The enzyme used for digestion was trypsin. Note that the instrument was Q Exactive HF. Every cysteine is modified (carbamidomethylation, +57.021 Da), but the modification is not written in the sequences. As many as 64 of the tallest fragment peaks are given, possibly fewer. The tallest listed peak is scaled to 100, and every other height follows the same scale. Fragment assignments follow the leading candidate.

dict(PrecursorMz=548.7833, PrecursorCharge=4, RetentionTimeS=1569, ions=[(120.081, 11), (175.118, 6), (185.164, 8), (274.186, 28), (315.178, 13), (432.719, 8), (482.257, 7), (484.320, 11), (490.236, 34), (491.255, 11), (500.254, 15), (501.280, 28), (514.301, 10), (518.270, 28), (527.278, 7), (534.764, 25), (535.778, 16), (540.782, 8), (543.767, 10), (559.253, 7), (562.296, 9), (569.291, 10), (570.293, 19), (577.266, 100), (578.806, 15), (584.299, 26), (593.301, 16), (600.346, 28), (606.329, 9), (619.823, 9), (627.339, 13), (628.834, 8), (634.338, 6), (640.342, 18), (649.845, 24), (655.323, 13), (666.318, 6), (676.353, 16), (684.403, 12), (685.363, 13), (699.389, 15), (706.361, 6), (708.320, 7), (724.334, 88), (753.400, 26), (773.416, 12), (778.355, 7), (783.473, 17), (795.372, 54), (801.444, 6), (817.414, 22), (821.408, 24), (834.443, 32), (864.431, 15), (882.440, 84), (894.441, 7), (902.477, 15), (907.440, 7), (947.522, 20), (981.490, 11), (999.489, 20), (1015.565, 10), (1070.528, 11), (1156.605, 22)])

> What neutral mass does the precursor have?
Mass (neutral) 2191.104 Da, computed as (m/z − 1.00728) × 4.

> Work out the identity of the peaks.
m/z 175.118: y1
m/z 490.236: y4
m/z 577.266: y5
m/z 724.334: y6
m/z 795.372: y7
m/z 894.441: y8
m/z 518.270: b4
m/z 655.323: b5
m/z 999.489: b8
m/z 500.254: b8 2+
m/z 606.329: b10 2+
m/z 649.845: b11 2+
m/z 699.389: b12 2+
m/z 559.253: y5-H2O
m/z 778.355: y7-NH3
m/z 491.255: b8-H2O 2+
m/z 540.782: b9-H2O 2+
m/z 627.339: a5
m/z 120.081: immonium F

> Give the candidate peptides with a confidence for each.
RFVDHTKDVLSVAFSSNNR
Confidence: confident

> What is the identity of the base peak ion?
m/z 577.266: y5, the last 5 residues (SSNNR), charge 1+.

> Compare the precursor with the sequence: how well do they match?
Compared with the calculated m/z (548.7856), the error amounts to -4.2 ppm.